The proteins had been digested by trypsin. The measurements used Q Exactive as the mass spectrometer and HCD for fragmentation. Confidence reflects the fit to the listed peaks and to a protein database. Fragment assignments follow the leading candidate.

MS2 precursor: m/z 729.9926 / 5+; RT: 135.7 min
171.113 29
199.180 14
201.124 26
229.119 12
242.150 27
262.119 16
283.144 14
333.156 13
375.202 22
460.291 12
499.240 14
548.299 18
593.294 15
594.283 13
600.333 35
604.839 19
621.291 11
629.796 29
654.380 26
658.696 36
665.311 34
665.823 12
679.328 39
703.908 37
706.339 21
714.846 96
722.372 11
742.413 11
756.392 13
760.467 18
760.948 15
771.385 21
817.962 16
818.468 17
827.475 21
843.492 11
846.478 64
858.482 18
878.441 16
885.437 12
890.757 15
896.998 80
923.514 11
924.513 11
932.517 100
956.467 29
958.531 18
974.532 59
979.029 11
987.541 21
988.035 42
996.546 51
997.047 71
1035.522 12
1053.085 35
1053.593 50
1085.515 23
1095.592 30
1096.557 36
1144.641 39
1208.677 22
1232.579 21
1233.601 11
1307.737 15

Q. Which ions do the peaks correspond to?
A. 843.492 = y8+, 958.531 = y9+, 1095.592 = y10+, 548.299 = y10++, 1208.677 = y11+, 604.839 = y11++, 1307.737 = y12+, 654.380 = y12++, 703.908 = y13++, 817.962 = y15++, 846.478 = y16++, 896.998 = y17++, 932.517 = y18++, 996.546 = y19++, 1053.085 = y20++, 171.113 = b2+, 499.240 = b10++, 679.328 = b13++, 714.846 = b14++, 771.385 = b15++, 923.514 = y18-H2O++, 987.541 = y19-H2O++, 988.035 = y19-NH3++, 706.339 = b14-NH3++, 201.124 = DI-CO internal, 229.119 = DI internal, 242.150 = LQ internal, 262.119 = FN internal, 333.156 = FNA internal, 818.468 = y15++ isotope, 997.047 = y19++ isotope, 1053.593 = y20++ isotope

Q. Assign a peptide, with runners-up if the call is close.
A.
1) VAGGPERQDSVFNALLQATGDIVVIHDSARPLATK, 99%

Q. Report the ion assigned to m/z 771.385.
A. You are looking at b15++ at m/z 771.385, which corresponds to the first 15 residues (VAGGPERQDSVFNAL), charge 2+.